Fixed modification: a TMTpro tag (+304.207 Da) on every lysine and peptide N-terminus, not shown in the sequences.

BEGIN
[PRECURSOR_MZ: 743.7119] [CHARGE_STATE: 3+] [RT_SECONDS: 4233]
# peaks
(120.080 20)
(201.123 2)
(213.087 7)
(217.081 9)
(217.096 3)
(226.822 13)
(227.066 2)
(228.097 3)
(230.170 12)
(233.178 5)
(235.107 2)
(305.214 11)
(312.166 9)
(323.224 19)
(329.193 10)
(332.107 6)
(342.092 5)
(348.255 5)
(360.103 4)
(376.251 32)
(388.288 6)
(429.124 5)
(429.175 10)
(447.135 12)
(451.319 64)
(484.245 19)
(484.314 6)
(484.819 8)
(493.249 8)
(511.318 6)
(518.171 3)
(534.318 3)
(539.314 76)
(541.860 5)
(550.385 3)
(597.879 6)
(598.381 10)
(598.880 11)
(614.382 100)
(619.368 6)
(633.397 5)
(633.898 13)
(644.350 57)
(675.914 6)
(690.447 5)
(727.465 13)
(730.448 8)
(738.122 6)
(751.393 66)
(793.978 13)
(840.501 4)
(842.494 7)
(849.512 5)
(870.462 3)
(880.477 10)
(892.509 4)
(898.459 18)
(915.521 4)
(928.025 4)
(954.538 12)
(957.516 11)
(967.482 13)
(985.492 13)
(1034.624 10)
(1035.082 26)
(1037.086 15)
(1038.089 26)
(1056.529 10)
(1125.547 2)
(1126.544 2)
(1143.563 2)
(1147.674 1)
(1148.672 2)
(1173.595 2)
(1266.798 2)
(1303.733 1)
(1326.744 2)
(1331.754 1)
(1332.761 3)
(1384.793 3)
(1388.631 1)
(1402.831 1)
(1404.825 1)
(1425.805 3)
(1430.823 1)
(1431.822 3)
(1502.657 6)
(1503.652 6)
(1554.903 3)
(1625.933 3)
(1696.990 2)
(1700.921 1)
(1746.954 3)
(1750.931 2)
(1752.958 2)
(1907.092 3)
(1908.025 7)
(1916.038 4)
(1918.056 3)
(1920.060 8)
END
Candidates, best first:
  AYPDFSASEDDIYK - confident, 99%
Elemental formula: C89[13C]14H151N17[15N]4O33
Theoretical neutral mass: 2228.1134 Da
Error: +0.2 ppm
Intensity explained: 53%
From protein: Arginine--tRNA ligase (argS, Q6MLI2)
Protein positions: 22-35
Species: Bdellovibrio bacteriovorus
Order not fixed by the main ion series: P3-D4
What each peak is:
mz,ion
451.319,y1
614.382,y2
727.465,y3
842.494,y4
957.516,y5
1173.595,y7
376.251,b1
539.314,b2
751.393,b4
898.459,b5
985.492,b6
1056.529,b7
1143.563,b8
1502.657,b11
967.482,b6-18
1125.547,b8-18
348.255,a1
511.318,a2
870.462,a5
213.087,PD internal
217.081,SE internal
217.096,FS-18 internal
235.107,FS internal
332.107,SED internal
342.092,EDD-18 internal
360.103,EDD internal
447.135,SEDD internal
120.080,F immonium
305.214,tag ion
1126.544,b8-18 isotope
1503.652,b11 isotope

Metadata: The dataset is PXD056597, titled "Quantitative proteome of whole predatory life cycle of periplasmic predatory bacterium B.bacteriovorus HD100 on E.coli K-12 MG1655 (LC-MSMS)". The origin of the sample is Bdellovibrio bacteriovorus HD100. The sample: strain: HD100 and K-12 MG1655; material: cell pellet; genotype: wild type; medium: Ca/HEPES buffer. Digestion enzyme: trypsin. Acquisition instrument: Orbitrap Fusion Lumos.